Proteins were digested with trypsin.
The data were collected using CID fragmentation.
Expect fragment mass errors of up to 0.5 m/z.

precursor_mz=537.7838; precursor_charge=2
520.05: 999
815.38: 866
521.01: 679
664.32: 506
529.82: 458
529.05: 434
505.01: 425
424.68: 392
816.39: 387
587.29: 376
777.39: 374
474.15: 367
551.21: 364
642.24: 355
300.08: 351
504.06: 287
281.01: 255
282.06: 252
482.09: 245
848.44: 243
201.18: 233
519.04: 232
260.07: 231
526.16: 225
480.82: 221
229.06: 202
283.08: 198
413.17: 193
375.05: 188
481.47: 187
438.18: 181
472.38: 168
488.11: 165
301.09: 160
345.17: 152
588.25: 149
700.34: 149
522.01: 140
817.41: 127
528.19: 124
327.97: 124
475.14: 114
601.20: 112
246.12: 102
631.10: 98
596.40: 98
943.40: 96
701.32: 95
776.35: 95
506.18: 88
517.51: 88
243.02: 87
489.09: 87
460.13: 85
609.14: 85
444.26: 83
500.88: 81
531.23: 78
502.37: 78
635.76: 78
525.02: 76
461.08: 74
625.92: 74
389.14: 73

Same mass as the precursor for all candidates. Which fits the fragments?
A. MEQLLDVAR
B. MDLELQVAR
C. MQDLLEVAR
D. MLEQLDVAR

Candidate C: MQDLLEVAR. Totals of matched b and y ions: 7 for A, 5 for B, 12 for C and 7 for D.

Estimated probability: 99%
Annotated peaks: 243.02: b2-17, 246.12: y2, 260.07: b2, 345.17: y3, 375.05: b3, 472.38: y8^2+, 474.15: y4, 475.14: y4 isotope, 488.11: b4, 529.05: precursor-18^2+, 587.29: y5, 588.25: y5 isotope, 601.20: b5, 700.34: y6, 815.38: y7, 816.39: y7 isotope, 943.40: y8